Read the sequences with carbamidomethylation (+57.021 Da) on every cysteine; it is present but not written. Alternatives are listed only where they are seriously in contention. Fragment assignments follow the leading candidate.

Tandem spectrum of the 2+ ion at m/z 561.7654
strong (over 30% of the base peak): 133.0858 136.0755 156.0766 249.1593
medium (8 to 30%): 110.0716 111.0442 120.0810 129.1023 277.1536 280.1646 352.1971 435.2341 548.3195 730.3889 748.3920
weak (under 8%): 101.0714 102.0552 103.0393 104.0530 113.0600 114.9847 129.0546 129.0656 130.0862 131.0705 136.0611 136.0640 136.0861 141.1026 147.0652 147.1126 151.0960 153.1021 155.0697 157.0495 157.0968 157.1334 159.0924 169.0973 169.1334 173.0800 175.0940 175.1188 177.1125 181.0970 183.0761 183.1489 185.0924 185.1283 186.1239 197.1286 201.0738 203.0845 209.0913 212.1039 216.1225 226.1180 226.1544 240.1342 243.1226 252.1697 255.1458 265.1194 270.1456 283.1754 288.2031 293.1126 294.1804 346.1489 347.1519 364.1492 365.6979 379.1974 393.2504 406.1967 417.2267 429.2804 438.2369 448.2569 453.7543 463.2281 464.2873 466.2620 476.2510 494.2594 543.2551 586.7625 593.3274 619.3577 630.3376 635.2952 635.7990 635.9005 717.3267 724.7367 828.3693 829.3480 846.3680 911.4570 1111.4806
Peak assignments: 156.0766 y1, 255.1458 y2, 352.1971 y3, 717.3267 y6, 846.3680 y7, 277.1536 b2, 406.1967 b3, 435.2341 y4-H3PO4, 548.3195 y5-H3PO4, 619.3577 y6-H3PO4, 748.3920 y7-H3PO4, 828.3693 y7-H2O, 911.4570 y8-H3PO4, 249.1593 a2, 157.1334 internal-AL-CO, 169.1334 internal-PV-CO, 185.1283 internal-AL, 197.1286 internal-PV, 265.1194 internal-YE-CO, 293.1126 internal-YE, 364.1492 internal-YEA, 102.0552 Imm-E, 110.0716 Imm-H, 136.0755 Imm-Y
Peptide: LYEALT[+79.9663]PVH [high]
Formula: C49H76N11O17P; Calculated mass: 1121.5158 Da; Mass error: +0.4 ppm; Bond coverage: 5 of 8; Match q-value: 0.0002; Protein match: Cleavage and polyadenylation specificity factor subunit 3 (CPSF3, Q9UKF6); Location: 676-684; Organism: Homo sapiens; Precursor neutral mass: 1121.516 Da; Residues whose order the peaks leave open: L1-Y2, A4-T6

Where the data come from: In terms of species, the sample is from Homo sapiens. The sample: health: multiple myeloma; strain: AMO-1; extract: phosphopeptide enrichment (Fe3+-IMAC). The digest was prepared with trypsin. Recorded with HCD fragmentation (instrument: Q Exactive Plus).